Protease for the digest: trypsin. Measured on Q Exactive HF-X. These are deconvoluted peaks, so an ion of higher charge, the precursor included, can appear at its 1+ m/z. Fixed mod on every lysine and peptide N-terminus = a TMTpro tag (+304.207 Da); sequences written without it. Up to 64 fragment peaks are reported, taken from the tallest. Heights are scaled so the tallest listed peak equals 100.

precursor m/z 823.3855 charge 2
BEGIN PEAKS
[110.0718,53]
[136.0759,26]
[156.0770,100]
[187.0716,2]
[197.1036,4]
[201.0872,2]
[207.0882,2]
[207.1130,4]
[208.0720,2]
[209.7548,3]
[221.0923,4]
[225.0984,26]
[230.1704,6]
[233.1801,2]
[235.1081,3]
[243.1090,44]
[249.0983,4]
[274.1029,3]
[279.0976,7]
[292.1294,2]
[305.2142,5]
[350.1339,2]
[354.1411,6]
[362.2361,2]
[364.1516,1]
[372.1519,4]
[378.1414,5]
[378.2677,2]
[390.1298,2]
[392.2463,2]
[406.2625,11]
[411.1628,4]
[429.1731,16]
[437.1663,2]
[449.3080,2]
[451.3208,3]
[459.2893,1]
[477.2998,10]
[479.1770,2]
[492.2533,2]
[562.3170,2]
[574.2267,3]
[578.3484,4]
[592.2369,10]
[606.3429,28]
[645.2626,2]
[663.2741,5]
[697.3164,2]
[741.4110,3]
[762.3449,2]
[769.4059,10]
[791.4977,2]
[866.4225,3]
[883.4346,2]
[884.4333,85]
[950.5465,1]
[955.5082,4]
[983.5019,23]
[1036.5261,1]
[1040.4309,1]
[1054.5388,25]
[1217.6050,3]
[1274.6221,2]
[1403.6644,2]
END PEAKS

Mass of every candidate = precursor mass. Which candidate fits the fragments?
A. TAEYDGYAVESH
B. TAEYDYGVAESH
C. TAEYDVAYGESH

C, sequence TAEYDVAYGESH.

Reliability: secure, 99%
Fragment assignments: 156.0770 is y1 | 243.1090 is y2 | 372.1519 is y3 | 429.1731 is y4 | 592.2369 is y5 | 663.2741 is y6 | 762.3449 is y7 | 1040.4309 is y9 | 406.2625 is b1 | 477.2998 is b2 | 606.3429 is b3 | 769.4059 is b4 | 884.4333 is b5 | 983.5019 is b6 | 1054.5388 is b7 | 1217.6050 is b8 | 1274.6221 is b9 | 1403.6644 is b10 | 225.0984 is y2-H2O | 354.1411 is y3-H2O | 411.1628 is y4-H2O | 574.2267 is y5-H2O | 645.2626 is y6-H2O | 459.2893 is b2-H2O | 866.4225 is b5-H2O | 1036.5261 is b7-H2O | 378.2677 is a1 | 449.3080 is a2 | 578.3484 is a3 | 741.4110 is a4 | 955.5082 is a6 | 187.0716 is GE internal | 201.0872 is AE internal | 207.1130 is AY-CO internal | 221.0923 is YG internal | 235.1081 is AY internal | 274.1029 is GES internal | 279.0976 is YD internal | 292.1294 is AYG internal | 350.1339 is YGE internal | 364.1516 is AEY internal | 437.1663 is YGES internal | 479.1770 is AEYD internal | 110.0718 is immonium H | 136.0759 is immonium Y | 305.2142 is cleaved tag